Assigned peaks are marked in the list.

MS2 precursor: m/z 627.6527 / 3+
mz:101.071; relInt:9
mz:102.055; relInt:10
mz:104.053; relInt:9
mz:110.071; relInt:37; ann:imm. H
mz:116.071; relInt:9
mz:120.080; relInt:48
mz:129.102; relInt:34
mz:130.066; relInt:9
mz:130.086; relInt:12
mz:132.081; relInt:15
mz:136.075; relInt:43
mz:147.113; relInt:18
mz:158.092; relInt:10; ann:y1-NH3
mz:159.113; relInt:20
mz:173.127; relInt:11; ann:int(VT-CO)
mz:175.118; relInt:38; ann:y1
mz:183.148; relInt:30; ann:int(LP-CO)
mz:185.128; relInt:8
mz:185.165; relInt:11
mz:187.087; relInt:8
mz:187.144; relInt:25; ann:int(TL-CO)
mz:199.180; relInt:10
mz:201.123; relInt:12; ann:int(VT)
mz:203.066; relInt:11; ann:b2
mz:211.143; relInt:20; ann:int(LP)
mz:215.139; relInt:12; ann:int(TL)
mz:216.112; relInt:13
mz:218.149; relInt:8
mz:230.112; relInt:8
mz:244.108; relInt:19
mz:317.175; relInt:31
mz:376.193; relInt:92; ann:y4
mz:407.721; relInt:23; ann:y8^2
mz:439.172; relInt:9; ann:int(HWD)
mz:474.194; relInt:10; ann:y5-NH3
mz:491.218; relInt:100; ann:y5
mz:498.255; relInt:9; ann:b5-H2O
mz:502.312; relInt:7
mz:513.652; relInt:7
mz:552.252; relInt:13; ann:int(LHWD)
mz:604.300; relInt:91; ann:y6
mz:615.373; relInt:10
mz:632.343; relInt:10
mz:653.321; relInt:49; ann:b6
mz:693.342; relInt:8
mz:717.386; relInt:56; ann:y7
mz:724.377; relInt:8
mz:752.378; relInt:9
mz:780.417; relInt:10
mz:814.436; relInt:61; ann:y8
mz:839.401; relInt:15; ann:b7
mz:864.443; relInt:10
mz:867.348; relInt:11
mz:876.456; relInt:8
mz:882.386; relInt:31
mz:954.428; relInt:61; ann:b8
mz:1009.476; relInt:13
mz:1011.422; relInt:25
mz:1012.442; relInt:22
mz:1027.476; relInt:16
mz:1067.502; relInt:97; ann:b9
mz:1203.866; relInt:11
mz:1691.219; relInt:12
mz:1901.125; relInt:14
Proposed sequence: DSVTLHWDLPLIDGGSR
Chance of being right: 99%
Mods: none; Elemental formula: C83H129N23O27; Precursor error: -3.5 ppm; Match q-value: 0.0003; Protein match: Titin (Ttn, A2ASS6); Position in protein: 22671-22687; Taxon: Mus musculus

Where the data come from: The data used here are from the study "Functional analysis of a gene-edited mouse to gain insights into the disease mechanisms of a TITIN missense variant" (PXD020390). Sample organism: Mus musculus. The sample: material: heart. The proteins were cleaved with trypsin. MS used: Q Exactive.